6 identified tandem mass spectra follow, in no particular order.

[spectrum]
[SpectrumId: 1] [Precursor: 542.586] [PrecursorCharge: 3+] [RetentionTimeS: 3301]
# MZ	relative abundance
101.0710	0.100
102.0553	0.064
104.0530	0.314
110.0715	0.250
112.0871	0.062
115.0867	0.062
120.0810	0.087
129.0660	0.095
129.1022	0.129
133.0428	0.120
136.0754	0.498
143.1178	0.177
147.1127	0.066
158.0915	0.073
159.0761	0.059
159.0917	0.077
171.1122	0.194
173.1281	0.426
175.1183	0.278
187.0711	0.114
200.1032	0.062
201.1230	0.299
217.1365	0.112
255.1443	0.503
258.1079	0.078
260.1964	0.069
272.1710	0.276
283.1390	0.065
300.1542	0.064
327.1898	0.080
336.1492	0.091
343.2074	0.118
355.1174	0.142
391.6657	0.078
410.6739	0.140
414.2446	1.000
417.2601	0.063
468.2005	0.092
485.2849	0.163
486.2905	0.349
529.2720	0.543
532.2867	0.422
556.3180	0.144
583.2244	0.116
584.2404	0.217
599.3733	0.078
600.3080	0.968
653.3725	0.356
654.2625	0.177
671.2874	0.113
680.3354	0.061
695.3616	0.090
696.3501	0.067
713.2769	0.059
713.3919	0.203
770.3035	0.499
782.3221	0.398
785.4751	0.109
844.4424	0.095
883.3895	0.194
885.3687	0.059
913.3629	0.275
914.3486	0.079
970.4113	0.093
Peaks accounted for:
m/z 175.1183: y1
m/z 272.1710: y2
m/z 343.2074: y3
m/z 414.2446: y4
m/z 529.2720: y5
m/z 600.3080: y6
m/z 713.3919: y7
m/z 355.1174: b3
m/z 468.2005: b4
m/z 583.2244: b5
m/z 654.2625: b6
m/z 782.3221: b7
m/z 391.6657: b7++
m/z 913.3629: b8
m/z 158.0915: y1-NH3
m/z 255.1443: y2-NH3
m/z 885.3687: a8
m/z 159.0761: int. DA-CO
m/z 187.0711: int. DA
m/z 200.1032: int. AQ
m/z 258.1079: int. ADA
m/z 300.1542: int. LDA
m/z 101.0710: imm Q
m/z 104.0530: imm M
m/z 110.0715: imm H
m/z 112.0871: imm R-NH3
m/z 133.0428: imm C(cam)
Peptide call: GC(cam)HLDAQMIADAAPR
Certainty: 0.99
Calculated monoisotopic mass: 1624.7450 Da
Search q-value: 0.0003

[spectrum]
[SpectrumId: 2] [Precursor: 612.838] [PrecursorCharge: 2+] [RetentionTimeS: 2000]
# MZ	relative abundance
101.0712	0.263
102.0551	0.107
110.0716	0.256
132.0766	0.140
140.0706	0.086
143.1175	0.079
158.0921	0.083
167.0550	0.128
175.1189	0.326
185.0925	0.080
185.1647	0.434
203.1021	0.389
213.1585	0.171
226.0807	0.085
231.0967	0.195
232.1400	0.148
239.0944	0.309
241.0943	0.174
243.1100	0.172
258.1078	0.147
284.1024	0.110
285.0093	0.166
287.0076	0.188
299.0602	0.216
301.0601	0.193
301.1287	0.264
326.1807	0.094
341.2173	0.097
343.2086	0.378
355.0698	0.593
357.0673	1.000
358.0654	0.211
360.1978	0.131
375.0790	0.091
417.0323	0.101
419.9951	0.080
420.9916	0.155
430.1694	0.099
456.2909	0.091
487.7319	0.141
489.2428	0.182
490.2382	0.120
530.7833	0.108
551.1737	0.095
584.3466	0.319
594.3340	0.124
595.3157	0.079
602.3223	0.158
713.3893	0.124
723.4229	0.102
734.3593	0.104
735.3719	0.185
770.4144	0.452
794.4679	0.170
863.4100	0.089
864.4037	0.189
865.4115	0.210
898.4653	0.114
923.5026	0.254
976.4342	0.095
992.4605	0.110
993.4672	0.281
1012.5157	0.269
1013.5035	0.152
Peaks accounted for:
m/z 175.1189: y1
m/z 343.2086: y3
m/z 456.2909: y4
m/z 584.3466: y6
m/z 713.3893: y7
m/z 770.4144: y8
m/z 898.4653: y9
m/z 1012.5157: y10
m/z 213.1585: b2
m/z 158.0921: y1-NH3
m/z 326.1807: y3-NH3
m/z 185.1647: a2
m/z 258.1078: int. EGA
m/z 101.0712: imm Q
m/z 102.0551: imm E
Peptide call: VINQGEGAIPAR
Certainty: 0.99
Calculated monoisotopic mass: 1223.6622 Da
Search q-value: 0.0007

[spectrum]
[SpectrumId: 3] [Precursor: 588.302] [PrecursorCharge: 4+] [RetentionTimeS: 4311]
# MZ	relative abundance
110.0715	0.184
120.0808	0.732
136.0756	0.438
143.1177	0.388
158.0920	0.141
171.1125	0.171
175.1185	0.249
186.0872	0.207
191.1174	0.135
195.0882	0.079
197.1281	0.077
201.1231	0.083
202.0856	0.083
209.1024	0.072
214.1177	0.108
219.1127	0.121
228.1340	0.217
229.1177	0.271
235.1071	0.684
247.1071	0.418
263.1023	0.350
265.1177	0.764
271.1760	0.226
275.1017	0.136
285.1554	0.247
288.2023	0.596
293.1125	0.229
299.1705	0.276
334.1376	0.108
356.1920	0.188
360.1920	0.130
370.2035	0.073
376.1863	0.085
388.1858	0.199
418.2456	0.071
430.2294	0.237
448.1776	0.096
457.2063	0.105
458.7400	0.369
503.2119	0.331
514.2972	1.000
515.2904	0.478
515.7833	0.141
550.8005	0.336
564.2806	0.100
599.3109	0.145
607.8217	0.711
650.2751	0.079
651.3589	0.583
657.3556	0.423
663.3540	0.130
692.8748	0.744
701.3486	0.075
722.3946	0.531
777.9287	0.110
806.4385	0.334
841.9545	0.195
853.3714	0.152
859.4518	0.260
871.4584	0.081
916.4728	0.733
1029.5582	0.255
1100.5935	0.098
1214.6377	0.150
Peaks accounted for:
m/z 175.1185: y1
m/z 288.2023: y2
m/z 514.2972: y4
m/z 651.3589: y5
m/z 722.3946: y6
m/z 859.4518: y7
m/z 430.2294: y7++
m/z 916.4728: y8
m/z 458.7400: y8++
m/z 1029.5582: y9
m/z 1100.5935: y10
m/z 550.8005: y10++
m/z 1214.6377: y11
m/z 607.8217: y11++
m/z 657.3556: y12++
m/z 692.8748: y13++
m/z 777.9287: y15++
m/z 806.4385: y16++
m/z 841.9545: y17++
m/z 293.1125: b2
m/z 853.3714: b8
m/z 158.0920: y1-NH3
m/z 271.1760: y2-NH3
m/z 599.3109: y11-NH3++
m/z 275.1017: b2-H2O
m/z 388.1858: b3-H2O
m/z 503.2119: b4-H2O
m/z 650.2751: b5-H2O
m/z 265.1177: a2
m/z 143.1177: int. GI-CO
m/z 171.1125: int. GI
m/z 186.0872: int. NA
m/z 191.1174: int. FA-CO
m/z 195.0882: int. GH
m/z 201.1231: int. ID-CO
m/z 209.1024: int. HA
m/z 214.1177: int. VN
m/z 219.1127: int. FA
m/z 228.1340: int. GGI
m/z 229.1177: int. ID
m/z 235.1071: int. DF-CO
m/z 263.1023: int. DF
m/z 285.1554: int. AVN
m/z 299.1705: int. NAL
m/z 334.1376: int. DFA
m/z 356.1920: int. AVNA
m/z 376.1863: int. IDF
m/z 110.0715: imm H
m/z 120.0808: imm F
m/z 136.0756: imm Y
Peptide call: EYIDFAGGIAVNALGHAHPELR
Certainty: 0.99
Calculated monoisotopic mass: 2349.1866 Da
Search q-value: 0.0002

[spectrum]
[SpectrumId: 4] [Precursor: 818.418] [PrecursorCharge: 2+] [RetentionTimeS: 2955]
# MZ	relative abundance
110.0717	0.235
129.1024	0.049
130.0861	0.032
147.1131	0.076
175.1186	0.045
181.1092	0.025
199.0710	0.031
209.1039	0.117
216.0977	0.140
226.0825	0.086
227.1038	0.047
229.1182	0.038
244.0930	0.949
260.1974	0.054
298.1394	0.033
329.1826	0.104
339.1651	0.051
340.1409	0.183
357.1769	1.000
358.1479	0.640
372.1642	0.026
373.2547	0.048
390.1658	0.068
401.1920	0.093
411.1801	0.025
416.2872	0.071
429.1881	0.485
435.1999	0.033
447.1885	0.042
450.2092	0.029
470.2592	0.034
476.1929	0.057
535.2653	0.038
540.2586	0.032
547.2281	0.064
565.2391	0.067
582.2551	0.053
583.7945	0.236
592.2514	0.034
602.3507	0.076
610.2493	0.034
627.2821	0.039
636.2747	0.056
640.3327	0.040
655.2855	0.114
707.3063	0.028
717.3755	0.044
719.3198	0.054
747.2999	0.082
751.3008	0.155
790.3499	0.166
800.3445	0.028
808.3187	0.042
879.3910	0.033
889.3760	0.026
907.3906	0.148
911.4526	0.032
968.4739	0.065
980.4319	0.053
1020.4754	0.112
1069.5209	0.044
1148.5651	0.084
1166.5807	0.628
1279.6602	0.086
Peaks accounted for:
m/z 147.1131: y1
m/z 260.1974: y2
m/z 416.2872: y4
m/z 602.3507: y6
m/z 717.3755: y7
m/z 911.4526: y9
m/z 968.4739: y10
m/z 1069.5209: y11
m/z 535.2653: y11++
m/z 1166.5807: y12
m/z 583.7945: y12++
m/z 1279.6602: y13
m/z 640.3327: y13++
m/z 244.0930: b2
m/z 357.1769: b3
m/z 470.2592: b4
m/z 129.1024: y1-H2O
m/z 130.0861: y1-NH3
m/z 1148.5651: y12-H2O
m/z 226.0825: b2-H2O
m/z 339.1651: b3-H2O
m/z 216.0977: a2
m/z 329.1826: a3
m/z 450.2092: int. PTGGH
m/z 565.2391: int. PTGGHD
m/z 110.0717: imm H
Peptide call: NEIIPTGGHDADGVLK
Certainty: 0.99
Calculated monoisotopic mass: 1634.8264 Da
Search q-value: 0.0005

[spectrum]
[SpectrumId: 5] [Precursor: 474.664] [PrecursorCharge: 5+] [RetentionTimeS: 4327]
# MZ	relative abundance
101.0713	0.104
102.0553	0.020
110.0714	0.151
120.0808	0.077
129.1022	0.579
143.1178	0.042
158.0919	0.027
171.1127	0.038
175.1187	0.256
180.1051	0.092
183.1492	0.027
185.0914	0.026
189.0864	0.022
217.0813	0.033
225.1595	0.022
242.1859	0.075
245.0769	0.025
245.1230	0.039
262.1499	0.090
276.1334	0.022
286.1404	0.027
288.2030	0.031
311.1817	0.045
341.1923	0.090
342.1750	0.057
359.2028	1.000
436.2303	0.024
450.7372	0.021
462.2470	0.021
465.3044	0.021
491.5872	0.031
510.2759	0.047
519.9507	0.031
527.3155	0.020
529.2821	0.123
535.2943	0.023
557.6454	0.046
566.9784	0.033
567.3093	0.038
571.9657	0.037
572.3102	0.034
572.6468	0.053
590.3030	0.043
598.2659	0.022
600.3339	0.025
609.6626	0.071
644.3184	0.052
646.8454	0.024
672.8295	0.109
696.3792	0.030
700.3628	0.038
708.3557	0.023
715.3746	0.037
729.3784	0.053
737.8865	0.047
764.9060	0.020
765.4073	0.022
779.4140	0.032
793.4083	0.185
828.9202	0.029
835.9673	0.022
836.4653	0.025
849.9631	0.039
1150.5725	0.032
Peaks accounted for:
m/z 175.1187: y1
m/z 262.1499: y2
m/z 359.2028: y3
m/z 180.1051: y3++
m/z 242.1859: b2
m/z 527.3155: b5
m/z 590.3030: b11++
m/z 646.8454: b12++
m/z 696.3792: b13++
m/z 764.9060: b14++
m/z 510.2759: b14+++
m/z 529.2821: b15+++
m/z 849.9631: b16++
m/z 566.9784: b16+++
m/z 609.6626: b17+++
m/z 158.0919: y1-NH3
m/z 245.1230: y2-NH3
m/z 341.1923: y3-H2O
m/z 342.1750: y3-NH3
m/z 225.1595: b2-NH3
m/z 143.1178: int. GL-CO
m/z 171.1127: int. GL
m/z 185.0914: int. PS
m/z 286.1404: int. GLD
m/z 436.2303: int. HGLQ
m/z 101.0713: imm Q
m/z 102.0553: imm E
m/z 110.0714: imm H
m/z 567.3093: b16+++ M+1
m/z 765.4073: b14++ M+1
Peptide call: LKGLDASIEHDIVHGLQALPSR
Certainty: 0.99
Calculated monoisotopic mass: 2368.2863 Da
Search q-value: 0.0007

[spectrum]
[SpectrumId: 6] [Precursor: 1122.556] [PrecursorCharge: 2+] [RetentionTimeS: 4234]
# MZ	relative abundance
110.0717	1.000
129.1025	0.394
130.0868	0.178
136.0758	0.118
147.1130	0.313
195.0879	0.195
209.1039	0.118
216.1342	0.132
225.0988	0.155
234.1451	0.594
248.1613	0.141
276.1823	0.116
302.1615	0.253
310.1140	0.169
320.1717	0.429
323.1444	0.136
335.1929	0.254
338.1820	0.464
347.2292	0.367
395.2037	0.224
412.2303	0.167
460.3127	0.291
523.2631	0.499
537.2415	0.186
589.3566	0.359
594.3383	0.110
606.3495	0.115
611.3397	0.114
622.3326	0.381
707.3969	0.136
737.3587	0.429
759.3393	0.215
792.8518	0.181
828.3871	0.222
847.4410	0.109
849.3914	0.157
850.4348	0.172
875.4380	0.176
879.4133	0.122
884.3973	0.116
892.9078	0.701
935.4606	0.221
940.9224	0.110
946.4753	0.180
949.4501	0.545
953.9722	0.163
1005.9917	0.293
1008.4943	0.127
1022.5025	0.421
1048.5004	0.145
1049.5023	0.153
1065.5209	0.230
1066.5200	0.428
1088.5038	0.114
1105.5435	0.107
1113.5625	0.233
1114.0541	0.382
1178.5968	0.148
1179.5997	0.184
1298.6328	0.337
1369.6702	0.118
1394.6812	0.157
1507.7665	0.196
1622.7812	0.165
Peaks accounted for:
m/z 147.1130: y1
m/z 248.1613: y2
m/z 335.1929: y3
m/z 606.3495: y6
m/z 707.3969: y7
m/z 1298.6328: y12
m/z 1369.6702: y13
m/z 875.4380: b8
m/z 946.4753: b9
m/z 1049.5023: b20++
m/z 129.1025: y1-H2O
m/z 130.0868: y1-NH3
m/z 110.0717: imm H
m/z 136.0758: imm Y
Peptide call: VLGTFGYHAPEYAMTGTLSTK
Certainty: 0.90
Calculated monoisotopic mass: 2243.0933 Da
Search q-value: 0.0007

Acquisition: Enzymatic digestion was performed using trypsin. The peptide ions were fragmented by HCD; the mass spectrometer was Q Exactive HF.